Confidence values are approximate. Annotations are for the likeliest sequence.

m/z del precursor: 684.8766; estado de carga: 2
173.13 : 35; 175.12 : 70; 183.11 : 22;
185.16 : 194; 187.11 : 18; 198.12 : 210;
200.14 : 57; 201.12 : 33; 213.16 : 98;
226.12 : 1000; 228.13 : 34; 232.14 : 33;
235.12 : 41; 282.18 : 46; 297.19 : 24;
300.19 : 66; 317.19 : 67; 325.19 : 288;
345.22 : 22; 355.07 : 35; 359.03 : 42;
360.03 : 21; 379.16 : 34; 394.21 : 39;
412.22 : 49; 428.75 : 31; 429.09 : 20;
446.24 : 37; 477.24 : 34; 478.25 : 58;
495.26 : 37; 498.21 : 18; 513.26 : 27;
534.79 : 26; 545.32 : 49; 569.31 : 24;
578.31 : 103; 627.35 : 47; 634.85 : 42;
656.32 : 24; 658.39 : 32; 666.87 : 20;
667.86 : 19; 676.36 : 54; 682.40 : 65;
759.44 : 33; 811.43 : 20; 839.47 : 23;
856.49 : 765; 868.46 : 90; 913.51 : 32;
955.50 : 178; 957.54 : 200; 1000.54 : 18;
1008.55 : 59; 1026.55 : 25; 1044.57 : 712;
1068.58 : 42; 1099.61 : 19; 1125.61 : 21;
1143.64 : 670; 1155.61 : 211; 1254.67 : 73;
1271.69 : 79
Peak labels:
175.12 y1
317.19 y3
446.24 y4
658.39 y6
759.44 y7
856.49 y8
428.75 y8++
957.54 y9
1044.57 y10
1143.64 y11
1271.69 y12
226.12 b2
325.19 b3
412.22 b4
513.26 b5
839.47 y8-NH3
1026.55 y10-H2O
1254.67 y12-NH3
627.35 y12-H2O++
394.21 b4-H2O
495.26 b5-H2O
198.12 a2
297.19 a3
676.36 precursor-NH3++
185.16 int(LV-CO)
187.11 int(VS)
200.14 int(QV-CO)
213.16 int(LV)
228.13 int(QV)
Peptide: PQVSTPTLVEAAR - very strong
Modifications: none
Elemental formula: C59H101N17O20
Calculated monoisotopic mass: 1367.7409 Da
Precursor mass error: -1.6 ppm
Intensity explained: 75%
Organism: Mus musculus
Precursor neutral mass: 1367.739 Da
Specificity: one end was not made by the enzyme
Order taken from the database: L8-V9

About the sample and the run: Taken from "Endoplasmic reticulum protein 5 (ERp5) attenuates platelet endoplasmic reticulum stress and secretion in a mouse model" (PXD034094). Organism of origin: Mus musculus. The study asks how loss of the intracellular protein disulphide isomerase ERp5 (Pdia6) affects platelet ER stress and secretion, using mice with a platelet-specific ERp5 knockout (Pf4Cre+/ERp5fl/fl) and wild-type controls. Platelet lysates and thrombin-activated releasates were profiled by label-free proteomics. The sample: genotype: wild type; material: platelet releasate; treatment: thrombin 0.5 U/ml; time: 5 min; sex: male. Proteolysis: trypsin. Mass spectrometer: Q Exactive HF. Fragmentation method: HCD.